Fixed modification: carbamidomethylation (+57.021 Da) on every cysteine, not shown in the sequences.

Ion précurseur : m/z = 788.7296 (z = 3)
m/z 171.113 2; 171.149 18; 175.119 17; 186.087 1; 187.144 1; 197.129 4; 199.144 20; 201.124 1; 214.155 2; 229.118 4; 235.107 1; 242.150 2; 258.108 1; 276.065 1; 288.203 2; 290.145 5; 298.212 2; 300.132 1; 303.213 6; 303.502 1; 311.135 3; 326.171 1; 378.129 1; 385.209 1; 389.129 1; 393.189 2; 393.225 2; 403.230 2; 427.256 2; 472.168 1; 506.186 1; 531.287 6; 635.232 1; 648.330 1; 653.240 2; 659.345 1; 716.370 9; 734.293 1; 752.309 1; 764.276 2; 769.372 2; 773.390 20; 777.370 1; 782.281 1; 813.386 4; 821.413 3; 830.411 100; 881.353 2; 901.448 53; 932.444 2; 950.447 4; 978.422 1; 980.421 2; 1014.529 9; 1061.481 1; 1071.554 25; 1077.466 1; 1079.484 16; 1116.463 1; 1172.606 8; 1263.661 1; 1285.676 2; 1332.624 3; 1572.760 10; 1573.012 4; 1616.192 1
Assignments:
- 175.12: y1 +R
- 290.15: y2 +D
- 403.23: y3 +I
- 531.29: y4 +Q
- 659.35: y5 +Q
- 716.37: y6 +G
- 773.39: y7 +G
- 830.41: y8 +G
- 901.45: y9 +A
- 1014.53: y10 +L
- 1071.55: y11 +G
- 1172.61: y12 +T
- 1285.68: y13 +L
- 199.14: b2 +VV
- 298.21: b3 +V
- 427.26: b4 +E
- 950.45: b9
- 1079.48: b10 +E
- 813.39: y8-NH3
- 769.37: b8-H2O
- 932.44: b9-H2O
- 1061.48: b10-H2O
- 1332.62: b13-H2O
- 171.15: a2
- 171.11: internal GL
- 186.09: internal GQ
- 201.12: internal VE-CO
- 214.16: internal QI-CO
- 229.12: internal VE
- 242.15: internal QI
- 300.13: internal GGGQ
- 385.21: internal VVEG
- 389.13: internal EGSD
Candidate: VVVEGSDTYELTGLAGGGQQIDR
Probability correct: 99%
PTMs: none; Chemical formula: C100H162N28O38; Calculated mass: 2363.1605 Da; Explained intensity: 84%; Cleavages seen: 17 of 22; Source protein: Putative atp synthase subunit d (G4VGY6); Residues: 113-135

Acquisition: Sample: Schistosoma mansoni. The sample: material: esophageal fragment; time: adult, 45 days after mouse infection. Proteolysis was carried out with trypsin.